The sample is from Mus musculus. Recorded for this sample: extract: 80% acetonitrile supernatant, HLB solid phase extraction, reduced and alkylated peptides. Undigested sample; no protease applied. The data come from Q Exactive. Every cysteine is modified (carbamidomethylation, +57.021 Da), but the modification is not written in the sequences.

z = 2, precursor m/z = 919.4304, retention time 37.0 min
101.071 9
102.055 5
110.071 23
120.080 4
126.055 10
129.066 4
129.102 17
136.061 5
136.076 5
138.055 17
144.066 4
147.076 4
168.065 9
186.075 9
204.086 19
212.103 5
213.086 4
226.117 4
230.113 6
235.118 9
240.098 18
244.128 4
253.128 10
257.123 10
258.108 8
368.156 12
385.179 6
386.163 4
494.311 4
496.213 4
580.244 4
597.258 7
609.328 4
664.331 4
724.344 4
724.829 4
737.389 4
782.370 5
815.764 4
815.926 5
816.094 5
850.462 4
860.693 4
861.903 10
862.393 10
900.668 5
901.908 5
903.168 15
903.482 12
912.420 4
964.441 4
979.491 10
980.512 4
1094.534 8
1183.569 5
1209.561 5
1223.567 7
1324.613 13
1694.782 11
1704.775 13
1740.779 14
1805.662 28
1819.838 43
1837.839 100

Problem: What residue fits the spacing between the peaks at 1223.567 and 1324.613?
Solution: For a gap of 101.046, the match is threonine (T), with residue mass 101.048.

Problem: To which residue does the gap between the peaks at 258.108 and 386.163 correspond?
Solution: gap=128.055; residue=glutamine (Q); residue mass=128.059

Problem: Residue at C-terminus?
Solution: Residue: proline (P).

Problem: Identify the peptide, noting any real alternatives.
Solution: EQQQTEDELQDKIHP
Match probability: 99%

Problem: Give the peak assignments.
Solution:
imm Q	101.071
a1	102.055
imm H	110.071
a2	230.113
y2-H2O	235.118
b2-H2O	240.098
y2	253.128
b2	258.108
b3-H2O	368.156
int QQQ	385.179
b3	386.163
y4	494.311
b4-H2O	496.213
b5-H2O	597.258
y5	609.328
y6	737.389
y13-NH3²⁺	782.370
y7	850.462
b14²⁺	861.903
y9	1094.534
y10	1223.567
y11	1324.613
b14-H2O	1704.775
p	1837.839

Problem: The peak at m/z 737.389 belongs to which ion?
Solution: m/z 737.389 is identified as y6, representing the last 6 residues (QDKIHP), charge 1+.

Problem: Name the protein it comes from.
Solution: Beta-casein (CSN2, P02666, Bos taurus), residues 52 to 66.

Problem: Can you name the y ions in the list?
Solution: y2, y4, y5, y6, y7, y9, y10 and y11.

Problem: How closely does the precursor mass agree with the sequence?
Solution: The expected m/z is 919.4318, making the error -1.5 ppm.